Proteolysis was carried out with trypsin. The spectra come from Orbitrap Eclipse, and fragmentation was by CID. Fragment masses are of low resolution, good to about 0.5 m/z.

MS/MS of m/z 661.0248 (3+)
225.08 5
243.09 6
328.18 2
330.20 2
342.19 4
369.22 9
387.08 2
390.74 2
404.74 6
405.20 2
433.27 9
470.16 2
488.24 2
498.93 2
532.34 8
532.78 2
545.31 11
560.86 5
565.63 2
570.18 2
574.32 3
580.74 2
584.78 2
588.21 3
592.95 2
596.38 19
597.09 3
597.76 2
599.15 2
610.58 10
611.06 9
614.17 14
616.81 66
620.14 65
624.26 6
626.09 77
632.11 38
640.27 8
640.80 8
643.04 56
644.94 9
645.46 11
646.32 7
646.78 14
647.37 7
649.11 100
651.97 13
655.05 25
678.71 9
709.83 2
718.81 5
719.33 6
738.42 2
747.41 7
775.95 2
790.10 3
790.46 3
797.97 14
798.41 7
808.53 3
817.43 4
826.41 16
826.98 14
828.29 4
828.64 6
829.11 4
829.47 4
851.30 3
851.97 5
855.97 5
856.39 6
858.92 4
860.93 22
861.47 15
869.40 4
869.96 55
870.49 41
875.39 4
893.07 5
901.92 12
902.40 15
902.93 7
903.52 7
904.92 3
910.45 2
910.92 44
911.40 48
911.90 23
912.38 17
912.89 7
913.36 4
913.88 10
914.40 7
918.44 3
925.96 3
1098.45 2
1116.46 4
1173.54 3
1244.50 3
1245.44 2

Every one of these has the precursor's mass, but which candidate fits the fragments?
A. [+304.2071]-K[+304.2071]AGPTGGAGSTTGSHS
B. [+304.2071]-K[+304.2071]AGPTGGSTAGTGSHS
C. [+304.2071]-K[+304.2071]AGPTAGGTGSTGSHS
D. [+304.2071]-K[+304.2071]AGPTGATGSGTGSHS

Option: D; peptide: [+304.2071]-K[+304.2071]AGPTGATGSGTGSHS. Count of matched b and y ions: 19 for A, 21 for B, 20 for C and 25 for D.

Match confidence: high
Interpreted peaks:
b15^3+	626.09
b14^2+	869.96
y7	632.11
prec-H2O^3+	655.05
b14-H2O^2+	860.93
b7^2+	596.38
b13^2+	826.41
b8^2+	646.78
b12^2+	797.97
y7-H2O	614.17
y6	545.31
b1^2+	369.22
b3^2+	433.27
b5^2+	532.34
b11^2+	747.41
y2	243.09
y2-H2O	225.08
b10^2+	718.81
y13	1116.46
y9	790.10
y15	1244.50
b2	808.53
y11	918.44
y4	387.08
y5-H2O	470.16
y15 M+1	1245.44